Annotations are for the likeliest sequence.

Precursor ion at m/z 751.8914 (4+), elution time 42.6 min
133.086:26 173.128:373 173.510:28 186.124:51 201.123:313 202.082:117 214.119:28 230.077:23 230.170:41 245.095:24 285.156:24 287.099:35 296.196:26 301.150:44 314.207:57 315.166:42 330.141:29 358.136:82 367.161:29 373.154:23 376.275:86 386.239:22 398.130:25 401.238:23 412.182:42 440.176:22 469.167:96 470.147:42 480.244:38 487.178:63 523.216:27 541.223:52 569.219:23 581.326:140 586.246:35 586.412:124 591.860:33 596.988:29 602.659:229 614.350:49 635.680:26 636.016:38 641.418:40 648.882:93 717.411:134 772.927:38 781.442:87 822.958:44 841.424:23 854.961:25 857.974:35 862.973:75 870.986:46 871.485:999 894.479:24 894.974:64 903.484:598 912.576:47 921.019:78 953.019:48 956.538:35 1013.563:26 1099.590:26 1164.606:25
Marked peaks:
ion	m/z
y1	376.275
y3	586.412
y6	912.576
y8(2+)	591.860
y9(2+)	648.882
y10(2+)	717.411
y11(2+)	781.442
y12(2+)	854.961
y13(2+)	903.484
y13(3+)	602.659
y14(2+)	953.019
y14(3+)	635.680
b2	201.123
b3	314.207
b4	401.238
b6	614.350
y11-17(2+)	772.927
y12-64(2+)	822.958
y13-64(2+)	871.485
y13-18(2+)	894.479
y13-17(2+)	894.974
y14-64(2+)	921.019
b3-18	296.196
a2	173.128
internal NV-28	186.124
internal SN	202.082
internal NV	214.119
internal DN	230.077
internal PM(+15.99)	245.095
internal NAV	285.156
internal GDN	287.099
internal SNV	301.150
internal LSN	315.166
internal GDNA	358.136
internal PM(+15.99)Q	373.154
whole tag	230.170
y14(3+)+i	636.016
Peptide: SLLSNVEGDNAVPM(+15.99)QHNNRPTQPLK(+229.16)
Probability correct: 95%
Modifications: oxidation on M14 and a TMT 6/10/11-plex tag on K25
Calculated monoisotopic mass: 3003.5399 Da
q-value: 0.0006
Order taken from the database: S1-L2, N5-V6, E7-A11, N18-R19, P20-Q22, P23-L24

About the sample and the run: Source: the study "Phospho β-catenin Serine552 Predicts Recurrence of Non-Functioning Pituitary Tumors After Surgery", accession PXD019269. Material from Homo sapiens was analysed. Conditions of this sample: material: pituitary tumour tissue; clinical group: non-functioning pituitary tumour; extract: TiO2 phosphopeptide enrichment; tmt channels: non-invasive/non-recurrent (126), invasive (127, 129), recurrent (130); fraction: bRPLC fraction 2. Protein cleavage by trypsin. Peptides were fragmented with HCD and the spectra were recorded on LTQ Orbitrap.